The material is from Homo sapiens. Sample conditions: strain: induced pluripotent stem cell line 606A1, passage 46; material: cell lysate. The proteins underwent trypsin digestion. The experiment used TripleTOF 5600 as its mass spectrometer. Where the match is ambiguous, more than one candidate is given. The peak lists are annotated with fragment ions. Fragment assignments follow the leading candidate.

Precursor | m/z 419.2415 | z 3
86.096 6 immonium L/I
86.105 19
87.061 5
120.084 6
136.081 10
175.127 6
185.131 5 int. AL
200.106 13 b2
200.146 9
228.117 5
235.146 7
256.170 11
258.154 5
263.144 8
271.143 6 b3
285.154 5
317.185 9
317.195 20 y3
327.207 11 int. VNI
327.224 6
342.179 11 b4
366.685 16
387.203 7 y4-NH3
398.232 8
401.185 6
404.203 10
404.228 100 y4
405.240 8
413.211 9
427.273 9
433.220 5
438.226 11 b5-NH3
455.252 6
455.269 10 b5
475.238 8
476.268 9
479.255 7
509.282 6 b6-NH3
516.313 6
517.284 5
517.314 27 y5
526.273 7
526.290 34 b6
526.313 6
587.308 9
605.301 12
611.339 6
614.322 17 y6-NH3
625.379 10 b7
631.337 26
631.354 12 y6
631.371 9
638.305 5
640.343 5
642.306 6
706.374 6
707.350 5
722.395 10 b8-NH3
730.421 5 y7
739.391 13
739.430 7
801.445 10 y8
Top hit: AQAALAVNISAAR [99%]
Formula: C53H94N18O17; Theoretical neutral mass: 1254.7044 Da; Precursor error: -1.4 ppm; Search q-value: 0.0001; Source protein: T-complex protein 1 subunit zeta (CCT6A, P40227); Position in protein: 16-28; Protein's organism: Homo sapiens; Neutral mass: 1254.703 Da; Stretches of unproven order: A1-Q2, A11-R13